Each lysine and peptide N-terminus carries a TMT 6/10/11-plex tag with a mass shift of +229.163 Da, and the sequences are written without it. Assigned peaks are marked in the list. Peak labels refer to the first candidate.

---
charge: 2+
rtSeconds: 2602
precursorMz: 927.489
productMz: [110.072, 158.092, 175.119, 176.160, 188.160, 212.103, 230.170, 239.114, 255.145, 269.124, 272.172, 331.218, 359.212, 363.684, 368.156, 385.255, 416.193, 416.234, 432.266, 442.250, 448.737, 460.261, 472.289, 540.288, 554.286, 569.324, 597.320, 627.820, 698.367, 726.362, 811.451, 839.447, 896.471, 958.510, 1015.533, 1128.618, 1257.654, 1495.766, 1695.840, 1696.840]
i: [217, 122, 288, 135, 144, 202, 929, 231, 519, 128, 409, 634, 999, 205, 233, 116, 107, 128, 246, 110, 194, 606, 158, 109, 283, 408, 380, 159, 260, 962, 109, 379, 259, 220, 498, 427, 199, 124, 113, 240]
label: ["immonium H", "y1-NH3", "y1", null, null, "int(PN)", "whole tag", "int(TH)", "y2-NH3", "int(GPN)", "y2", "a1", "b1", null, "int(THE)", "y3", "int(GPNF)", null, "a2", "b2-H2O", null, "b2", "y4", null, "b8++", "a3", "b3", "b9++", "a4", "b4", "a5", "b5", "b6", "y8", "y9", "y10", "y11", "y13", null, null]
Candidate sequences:
1. ETHELGPNFQSLPR (prob. 99%)
Elemental formula: C79[13C]4H129N22[15N]O25 | Share of listed intensity explained: 90%

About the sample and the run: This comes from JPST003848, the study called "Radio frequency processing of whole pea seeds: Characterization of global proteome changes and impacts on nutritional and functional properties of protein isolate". Sample from Lathyrus oleraceus subsp. oleraceus. Conditions of this sample: material: seed protein isolate. The peptides result from digestion with trypsin. Fragmentation: HCD; instrument: Q Exactive.